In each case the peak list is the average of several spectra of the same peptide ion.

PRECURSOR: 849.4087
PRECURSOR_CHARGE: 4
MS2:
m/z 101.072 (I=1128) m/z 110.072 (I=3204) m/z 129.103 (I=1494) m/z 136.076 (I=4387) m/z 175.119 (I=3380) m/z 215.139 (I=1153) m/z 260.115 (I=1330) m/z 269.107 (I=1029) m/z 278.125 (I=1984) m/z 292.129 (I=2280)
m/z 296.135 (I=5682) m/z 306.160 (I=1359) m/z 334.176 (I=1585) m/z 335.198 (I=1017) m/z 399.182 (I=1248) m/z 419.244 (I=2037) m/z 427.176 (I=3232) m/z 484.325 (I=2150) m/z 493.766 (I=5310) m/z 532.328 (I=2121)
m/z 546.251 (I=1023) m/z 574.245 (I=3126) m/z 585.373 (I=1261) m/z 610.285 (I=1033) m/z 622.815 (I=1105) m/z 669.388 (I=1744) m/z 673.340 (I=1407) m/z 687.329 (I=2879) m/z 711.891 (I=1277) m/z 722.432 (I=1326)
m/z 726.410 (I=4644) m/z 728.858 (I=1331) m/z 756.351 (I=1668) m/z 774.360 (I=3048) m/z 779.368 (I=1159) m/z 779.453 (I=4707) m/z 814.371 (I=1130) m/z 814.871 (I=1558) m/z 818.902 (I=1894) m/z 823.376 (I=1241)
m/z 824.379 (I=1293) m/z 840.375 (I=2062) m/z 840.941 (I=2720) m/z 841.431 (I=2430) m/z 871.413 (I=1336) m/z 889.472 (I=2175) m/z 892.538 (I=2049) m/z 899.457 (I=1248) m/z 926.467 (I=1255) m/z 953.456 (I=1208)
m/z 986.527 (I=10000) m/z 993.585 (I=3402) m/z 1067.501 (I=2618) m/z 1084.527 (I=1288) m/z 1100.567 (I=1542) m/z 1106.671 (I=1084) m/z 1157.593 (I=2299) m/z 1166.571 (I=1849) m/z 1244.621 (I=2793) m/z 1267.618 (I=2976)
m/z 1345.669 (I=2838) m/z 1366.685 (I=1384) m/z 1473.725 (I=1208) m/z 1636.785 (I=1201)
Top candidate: ASHMFLSPDKNGQMTIYQTSGNPYGHIIMR, 99%
Protein: Phospho-2-dehydro-3-deoxyheptonate aldolase, Trp-sensitive (aroH, P00887)
Species: Escherichia coli
Residues whose order the peaks leave open: A1-H3, D9-T15
Identified fragments:
m/z 101.072: immonium Q
m/z 110.072: immonium H
m/z 136.076: immonium Y
m/z 175.119: y(1)
m/z 215.139: internal TI
m/z 269.107: internal HM
m/z 278.125: b(3)-H2O
m/z 292.129: internal YQ
m/z 296.135: b(3)
m/z 306.160: y(2)
m/z 335.198: y(5)++
m/z 399.182: a(4)
m/z 419.244: y(3)
m/z 427.176: b(4)
m/z 493.766: y(8)++
m/z 532.328: y(4)
m/z 546.251: a(5)
m/z 574.245: b(5)
m/z 622.815: y(11)++
m/z 669.388: y(5)
m/z 673.340: y(12)++
m/z 687.329: b(6)
m/z 726.410: y(6)
m/z 728.858: y(13)-NH3++
m/z 756.351: b(7)-H2O
m/z 774.360: b(7)
m/z 814.371: b(15)-H2O++
m/z 814.871: b(15)-NH3++
m/z 818.902: y(14)++
m/z 823.376: b(15)++
m/z 871.413: b(8)
m/z 889.472: y(7)
m/z 986.527: y(8)
m/z 1100.567: y(9)
m/z 1157.593: y(10)
m/z 1244.621: y(11)
m/z 1345.669: y(12)
m/z 1473.725: y(13)
m/z 1636.785: y(14)

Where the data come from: The sample derives from Escherichia coli. Fragmentation used: HCD.